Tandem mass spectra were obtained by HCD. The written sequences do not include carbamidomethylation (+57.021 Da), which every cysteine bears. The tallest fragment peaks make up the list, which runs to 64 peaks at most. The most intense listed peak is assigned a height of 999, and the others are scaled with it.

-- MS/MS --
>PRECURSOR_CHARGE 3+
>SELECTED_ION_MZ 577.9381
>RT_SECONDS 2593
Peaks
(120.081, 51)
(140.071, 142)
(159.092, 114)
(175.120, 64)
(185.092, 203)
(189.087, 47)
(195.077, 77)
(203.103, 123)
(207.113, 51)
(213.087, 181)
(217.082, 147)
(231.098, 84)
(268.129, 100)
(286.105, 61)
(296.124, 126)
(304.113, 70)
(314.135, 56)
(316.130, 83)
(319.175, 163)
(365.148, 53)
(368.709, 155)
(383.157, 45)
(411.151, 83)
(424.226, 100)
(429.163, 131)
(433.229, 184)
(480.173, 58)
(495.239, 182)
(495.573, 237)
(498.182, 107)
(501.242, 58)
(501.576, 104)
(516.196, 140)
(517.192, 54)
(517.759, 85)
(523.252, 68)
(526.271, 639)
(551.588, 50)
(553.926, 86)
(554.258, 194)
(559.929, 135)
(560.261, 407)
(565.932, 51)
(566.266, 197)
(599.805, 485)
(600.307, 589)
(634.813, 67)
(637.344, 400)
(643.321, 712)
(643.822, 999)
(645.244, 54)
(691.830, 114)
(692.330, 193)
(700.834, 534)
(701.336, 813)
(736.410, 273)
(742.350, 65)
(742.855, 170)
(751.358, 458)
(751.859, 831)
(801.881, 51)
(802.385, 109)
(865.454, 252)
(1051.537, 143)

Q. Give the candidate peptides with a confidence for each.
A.
- ETTDSFWEVGNYKR 99%

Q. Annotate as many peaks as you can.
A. immonium F 120.081 | immonium W 159.092 | y1 175.120 | int(TD-CO) 189.087 | a2 203.103 | b2-H2O 213.087 | int(TD) 217.082 | b2 231.098 | int(TDS-H2O) 286.105 | int(TDS) 304.113 | b3-H2O 314.135 | int(WE) 316.130 | y5^2 319.175 | y6^2 368.709 | y7-H2O^2 424.226 | b4-H2O 429.163 | y7^2 433.229 | y12^3 501.242 | y12^3 M+1 501.576 | b5-H2O 516.196 | y8-NH3^2 517.759 | y8^2 526.271 | y9^2 599.805 | y9^2 M+1 600.307 | y10-NH3^2 634.813 | y5 637.344 | y10^2 643.321 | y10^2 M+1 643.822 | y11-H2O^2 691.830 | y11^2 700.834 | y11^2 M+1 701.336 | y6 736.410 | y12-H2O^2 742.350 | y12^2 751.358 | y12^2 M+1 751.859 | y13^2 801.881 | y7 865.454 | y8 1051.537